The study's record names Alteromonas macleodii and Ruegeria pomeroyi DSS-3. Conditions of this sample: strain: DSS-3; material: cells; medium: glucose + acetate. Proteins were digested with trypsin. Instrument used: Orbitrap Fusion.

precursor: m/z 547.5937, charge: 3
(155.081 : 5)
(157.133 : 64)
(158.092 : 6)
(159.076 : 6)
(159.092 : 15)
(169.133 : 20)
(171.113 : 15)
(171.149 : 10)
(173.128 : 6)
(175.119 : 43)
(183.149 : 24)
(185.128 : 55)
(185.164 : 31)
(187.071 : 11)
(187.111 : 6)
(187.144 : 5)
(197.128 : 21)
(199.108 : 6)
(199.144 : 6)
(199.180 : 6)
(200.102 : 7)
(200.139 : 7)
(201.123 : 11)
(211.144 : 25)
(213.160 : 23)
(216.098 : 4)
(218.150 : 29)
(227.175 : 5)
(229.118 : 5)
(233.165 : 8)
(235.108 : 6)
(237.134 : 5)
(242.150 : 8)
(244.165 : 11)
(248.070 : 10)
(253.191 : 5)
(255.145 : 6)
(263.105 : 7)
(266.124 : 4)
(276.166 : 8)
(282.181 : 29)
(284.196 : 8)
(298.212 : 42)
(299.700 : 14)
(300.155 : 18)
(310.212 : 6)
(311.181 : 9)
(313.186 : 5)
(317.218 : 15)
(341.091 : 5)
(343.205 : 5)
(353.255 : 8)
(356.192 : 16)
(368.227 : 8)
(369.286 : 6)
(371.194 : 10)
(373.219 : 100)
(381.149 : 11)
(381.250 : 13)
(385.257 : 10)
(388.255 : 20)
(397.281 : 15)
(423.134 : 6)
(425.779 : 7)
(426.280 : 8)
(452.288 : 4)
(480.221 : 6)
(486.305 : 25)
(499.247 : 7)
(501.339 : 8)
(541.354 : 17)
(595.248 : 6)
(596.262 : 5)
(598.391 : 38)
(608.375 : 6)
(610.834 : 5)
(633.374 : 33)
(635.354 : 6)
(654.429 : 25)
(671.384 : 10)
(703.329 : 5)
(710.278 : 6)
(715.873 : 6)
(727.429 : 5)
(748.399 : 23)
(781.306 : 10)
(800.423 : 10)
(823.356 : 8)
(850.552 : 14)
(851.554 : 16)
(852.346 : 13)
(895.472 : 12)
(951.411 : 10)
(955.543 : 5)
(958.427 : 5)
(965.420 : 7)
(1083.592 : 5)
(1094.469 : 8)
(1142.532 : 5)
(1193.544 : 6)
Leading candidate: ADLAQSC[+57.0215]FDFLPTR, confident, 99%
Mods: carbamidomethylation on C7
Precursor mass error: -4.4 ppm
Share of listed intensity explained: 26%
Taxon: Ruegeria pomeroyi
Measured neutral mass: 1639.759 Da
Fragment assignments:
m/z 158.092: y1-NH3
m/z 159.076: a2
m/z 175.119: y1
m/z 187.071: b2
m/z 187.111: y3++
m/z 276.166: y2
m/z 300.155: b3
m/z 313.186: internal-LAQ
m/z 356.192: y3-NH3
m/z 371.194: b4
m/z 373.219: y3
m/z 423.134: internal-C[+57.0215]FD
m/z 486.305: y4
m/z 499.247: b5
m/z 633.374: y5
m/z 748.399: y6
m/z 895.472: y7
m/z 1142.532: y9
Looks chimeric with: AGLPVLGVLPR (2+), giving b3 242.150, y3 385.257, b7 608.375, y6 654.429, y8 850.552